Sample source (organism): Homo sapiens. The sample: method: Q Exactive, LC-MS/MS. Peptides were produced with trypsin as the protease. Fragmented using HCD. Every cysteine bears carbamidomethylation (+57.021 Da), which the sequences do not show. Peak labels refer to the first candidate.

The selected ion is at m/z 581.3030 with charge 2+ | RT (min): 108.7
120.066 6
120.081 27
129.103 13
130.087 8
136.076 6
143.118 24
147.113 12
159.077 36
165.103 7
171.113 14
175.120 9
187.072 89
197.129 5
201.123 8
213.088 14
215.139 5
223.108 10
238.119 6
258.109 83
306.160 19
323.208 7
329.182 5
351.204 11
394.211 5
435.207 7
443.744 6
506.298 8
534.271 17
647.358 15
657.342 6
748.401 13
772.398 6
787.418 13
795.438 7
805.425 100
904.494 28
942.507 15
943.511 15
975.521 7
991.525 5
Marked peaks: y1 +R (175.120), y2 +M (306.160), y3 +E (435.207), y4 +V (534.271), y5 +L (647.358), y6 +T (748.401), y7 +G (805.425), y8 +V (904.494), b2 +DA (187.072), b3 +A (258.109), y7-H2O (787.418), y7-H2O^2 (394.211), y8-H2O^2 (443.744), a2 (159.077), int(AV-CO) (143.118), int(AV) (171.113), int(TL-H2O) (197.129), int(TL) (215.139), int(AVGT) (329.182)
Proposed sequence: DAAVGTLVEMR (confidence 99%)
PTMs: none | Molecular formula: C48H84N14O17S | Calculated mass: 1160.5860 Da | Backbone bonds with an ion: 9 of 10 | Stretches of unproven order: D1-A2